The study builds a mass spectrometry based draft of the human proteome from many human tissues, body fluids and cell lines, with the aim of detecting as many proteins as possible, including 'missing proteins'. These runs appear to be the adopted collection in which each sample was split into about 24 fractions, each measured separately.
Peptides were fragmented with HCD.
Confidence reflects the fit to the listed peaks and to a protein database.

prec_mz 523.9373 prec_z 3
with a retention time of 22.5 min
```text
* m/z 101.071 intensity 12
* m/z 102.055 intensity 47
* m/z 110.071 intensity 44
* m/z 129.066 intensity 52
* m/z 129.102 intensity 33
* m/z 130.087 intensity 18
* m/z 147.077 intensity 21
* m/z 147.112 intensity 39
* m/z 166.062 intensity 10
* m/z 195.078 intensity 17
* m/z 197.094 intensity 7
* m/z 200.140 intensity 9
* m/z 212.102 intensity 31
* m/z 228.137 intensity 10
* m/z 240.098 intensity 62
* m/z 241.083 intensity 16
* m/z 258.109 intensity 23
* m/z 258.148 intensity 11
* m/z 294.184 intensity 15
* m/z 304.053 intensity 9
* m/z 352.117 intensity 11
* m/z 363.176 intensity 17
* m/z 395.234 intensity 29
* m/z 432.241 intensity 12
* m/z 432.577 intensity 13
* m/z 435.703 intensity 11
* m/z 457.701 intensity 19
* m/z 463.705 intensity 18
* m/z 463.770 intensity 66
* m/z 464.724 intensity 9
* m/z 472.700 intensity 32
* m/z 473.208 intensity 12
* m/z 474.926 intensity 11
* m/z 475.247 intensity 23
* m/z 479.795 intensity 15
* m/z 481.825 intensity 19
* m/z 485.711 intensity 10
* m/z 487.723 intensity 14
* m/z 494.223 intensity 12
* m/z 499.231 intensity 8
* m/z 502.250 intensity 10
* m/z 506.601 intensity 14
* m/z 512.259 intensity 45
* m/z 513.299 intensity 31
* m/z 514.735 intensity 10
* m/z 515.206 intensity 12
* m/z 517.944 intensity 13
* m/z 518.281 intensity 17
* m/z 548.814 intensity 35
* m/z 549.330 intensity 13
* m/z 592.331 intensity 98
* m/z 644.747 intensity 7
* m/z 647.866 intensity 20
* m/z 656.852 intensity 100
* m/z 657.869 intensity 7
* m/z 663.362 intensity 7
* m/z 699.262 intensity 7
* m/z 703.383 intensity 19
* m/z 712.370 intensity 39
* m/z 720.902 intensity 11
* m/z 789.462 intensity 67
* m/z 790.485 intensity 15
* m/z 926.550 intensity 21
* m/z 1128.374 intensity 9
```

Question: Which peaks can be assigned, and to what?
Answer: 147.112: y1 +K | 294.184: y2 +F | 789.462: y6 | 395.234: y6++ | 463.770: y7++ +H | 513.299: y8++ +V | 548.814: y9++ +A | 592.331: y10++ +S | 656.852: y11++ +E | 258.109: b2 +EQ | 129.102: y1-H2O | 130.087: y1-NH3 | 712.370: y12-NH3++ | 240.098: b2-H2O | 241.083: b2-NH3 | 102.055: a1 | 517.944: p-H2O+++ | 101.071: imm. Q | 110.071: imm. H | 518.281: p-H2O+++ iso1

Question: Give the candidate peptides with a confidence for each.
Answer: {"EQESAVHPREIFK": 0.99}

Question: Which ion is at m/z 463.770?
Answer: At m/z 463.770 the ion is y7++, which denotes the last 7 residues (HPREIFK), charge 2+.